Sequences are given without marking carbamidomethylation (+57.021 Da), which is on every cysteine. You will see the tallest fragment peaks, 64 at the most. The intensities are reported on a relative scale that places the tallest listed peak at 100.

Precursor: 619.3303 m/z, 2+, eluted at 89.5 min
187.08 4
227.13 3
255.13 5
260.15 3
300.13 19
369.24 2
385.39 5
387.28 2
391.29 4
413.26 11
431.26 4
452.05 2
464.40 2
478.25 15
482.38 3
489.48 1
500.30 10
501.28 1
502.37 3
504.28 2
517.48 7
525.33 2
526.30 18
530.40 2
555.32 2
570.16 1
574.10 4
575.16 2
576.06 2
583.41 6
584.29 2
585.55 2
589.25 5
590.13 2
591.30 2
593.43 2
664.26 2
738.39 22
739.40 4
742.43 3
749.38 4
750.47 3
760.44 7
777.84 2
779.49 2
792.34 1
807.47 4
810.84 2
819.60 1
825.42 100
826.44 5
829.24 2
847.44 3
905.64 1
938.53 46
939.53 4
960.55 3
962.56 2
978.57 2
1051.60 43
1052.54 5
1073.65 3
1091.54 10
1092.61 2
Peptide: SVIISMESMLK - near certain, 99%
Modified residues: none
Precursor error: +0.2 ppm
Matched intensity: 81%
Bond coverage: 8 of 10
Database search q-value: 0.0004
From protein: Lipoprotein B (mhp390, Q600R4)
Residues: 537-547
Precursor neutral mass: 1236.646 Da
Peak identities: b2+ (187.08) | y2+ (260.15) | b3+ (300.13) | a4+ (385.39) | y3+ (391.29) | b4+ or y7++ (413.26) | y4+ (478.25) | b5-H2O+ (482.38) | b5+ (500.30) | b5+ iso1 (501.28) | y9++ (526.30) | y5-H2O+ (589.25) | y5-H2O+ iso1 (590.13) | y6+ (738.39) | y6+ iso1 (739.40) | b7-H2O+ (742.43) | b7+ (760.44) | y7-H2O+ (807.47) | y7+ (825.42) | y7+ iso1 (826.44) | b8+ (847.44) | y8+ (938.53) | y8+ iso1 (939.53) | b9-H2O+ (960.55) | b9+ (978.57) | y9+ (1051.60) | y9+ iso1 (1052.54) | b10-H2O+ (1073.65) | b10+ (1091.54) | b10+ iso1 (1092.61)

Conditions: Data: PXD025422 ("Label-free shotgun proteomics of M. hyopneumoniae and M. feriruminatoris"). Organisms in this study: Mesomycoplasma hyopneumoniae 232 and Mycoplasma feriruminatoris. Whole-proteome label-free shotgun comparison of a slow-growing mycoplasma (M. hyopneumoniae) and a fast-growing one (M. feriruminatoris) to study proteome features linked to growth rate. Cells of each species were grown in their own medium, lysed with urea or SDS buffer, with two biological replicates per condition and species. Proteolytic enzyme: trypsin. Instrument and fragmentation method: LTQ Orbitrap Velos, CID. Fragment m/z values are accurate only to about 0.5.